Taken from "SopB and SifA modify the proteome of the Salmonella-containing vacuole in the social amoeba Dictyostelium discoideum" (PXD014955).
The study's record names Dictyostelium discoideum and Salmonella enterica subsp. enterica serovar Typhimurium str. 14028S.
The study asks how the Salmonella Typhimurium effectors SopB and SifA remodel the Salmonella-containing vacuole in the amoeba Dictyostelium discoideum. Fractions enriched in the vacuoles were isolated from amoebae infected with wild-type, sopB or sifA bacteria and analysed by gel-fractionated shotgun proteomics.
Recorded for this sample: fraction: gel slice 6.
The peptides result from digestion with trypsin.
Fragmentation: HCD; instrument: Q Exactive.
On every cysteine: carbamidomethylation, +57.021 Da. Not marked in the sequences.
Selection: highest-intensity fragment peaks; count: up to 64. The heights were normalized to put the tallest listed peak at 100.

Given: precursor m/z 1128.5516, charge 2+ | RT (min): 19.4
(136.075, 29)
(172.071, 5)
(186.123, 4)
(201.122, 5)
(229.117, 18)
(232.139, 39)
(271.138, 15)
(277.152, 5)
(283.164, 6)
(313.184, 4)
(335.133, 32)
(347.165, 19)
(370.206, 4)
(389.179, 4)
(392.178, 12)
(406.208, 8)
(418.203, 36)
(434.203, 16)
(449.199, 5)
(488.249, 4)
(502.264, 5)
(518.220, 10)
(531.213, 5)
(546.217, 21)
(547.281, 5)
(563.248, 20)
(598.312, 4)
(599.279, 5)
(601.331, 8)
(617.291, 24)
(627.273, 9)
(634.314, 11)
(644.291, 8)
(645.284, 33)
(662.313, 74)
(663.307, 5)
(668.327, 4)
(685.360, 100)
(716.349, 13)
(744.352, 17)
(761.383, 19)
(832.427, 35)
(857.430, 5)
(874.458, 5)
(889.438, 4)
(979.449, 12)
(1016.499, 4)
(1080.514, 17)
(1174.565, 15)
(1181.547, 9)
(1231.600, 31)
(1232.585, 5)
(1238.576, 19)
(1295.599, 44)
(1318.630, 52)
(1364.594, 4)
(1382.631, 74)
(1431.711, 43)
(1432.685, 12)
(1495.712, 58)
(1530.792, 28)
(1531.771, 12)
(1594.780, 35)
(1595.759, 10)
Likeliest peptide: no peptide assigned
Observed mass: 2255.089 Da